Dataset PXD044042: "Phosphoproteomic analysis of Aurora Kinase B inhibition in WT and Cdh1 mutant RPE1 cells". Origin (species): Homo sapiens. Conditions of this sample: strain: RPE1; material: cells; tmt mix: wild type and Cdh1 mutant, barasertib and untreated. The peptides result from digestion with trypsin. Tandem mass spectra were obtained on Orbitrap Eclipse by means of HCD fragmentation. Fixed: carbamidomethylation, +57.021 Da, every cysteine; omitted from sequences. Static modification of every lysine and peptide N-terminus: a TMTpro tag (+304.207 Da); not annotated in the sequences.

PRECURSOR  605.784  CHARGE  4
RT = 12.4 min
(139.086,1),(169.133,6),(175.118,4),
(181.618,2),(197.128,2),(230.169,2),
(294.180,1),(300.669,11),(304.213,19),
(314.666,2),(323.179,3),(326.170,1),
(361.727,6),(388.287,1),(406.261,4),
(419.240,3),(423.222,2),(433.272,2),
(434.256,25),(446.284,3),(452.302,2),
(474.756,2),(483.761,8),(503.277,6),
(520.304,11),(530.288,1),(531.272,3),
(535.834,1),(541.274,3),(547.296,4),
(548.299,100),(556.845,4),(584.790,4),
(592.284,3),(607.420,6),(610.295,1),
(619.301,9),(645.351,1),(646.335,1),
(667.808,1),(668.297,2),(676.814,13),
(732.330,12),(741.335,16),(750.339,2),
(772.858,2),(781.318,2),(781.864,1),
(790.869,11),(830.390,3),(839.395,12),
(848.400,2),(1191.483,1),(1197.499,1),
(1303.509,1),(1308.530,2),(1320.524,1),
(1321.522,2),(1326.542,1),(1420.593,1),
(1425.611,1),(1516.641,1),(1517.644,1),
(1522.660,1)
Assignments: 169.133 int(PV-CO), 175.118 y1, 197.128 int(PV), 294.180 int(PPV), 304.213 y2++, 326.170 int(PVE), 361.727 y3++, 406.261 a1, 419.240 y4++, 423.222 int(PPVE), 434.256 b1, 474.756 y5-H2O++, 483.761 y5++, 520.304 a2, 530.288 b2-H2O, 531.272 b2-NH3, 541.274 y6++, 548.299 b2, 584.790 y7++, 607.420 y2, 619.301 y8-H3PO4++, 645.351 b3, 676.814 y9-H3PO4++, 741.335 y10-H3PO4++, 781.318 y10-H2O++, 790.869 y11-H3PO4++, 839.395 y12-H3PO4++
Best candidate: ENPPVEDS(ph)SDEDDKR
ID confidence: 95%
PTMs: phosphorylation on S8
Molecular formula: C84[13C]14H157N22[15N]4O42P
Matched intensity: 75%
Cleavages seen: 10 of 14
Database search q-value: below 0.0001
Protein match: Dolichyl-diphosphooligosaccharide--protein glycosyltransferase subunit STT3B (STT3B, Q8TCJ2)
Location: 491-505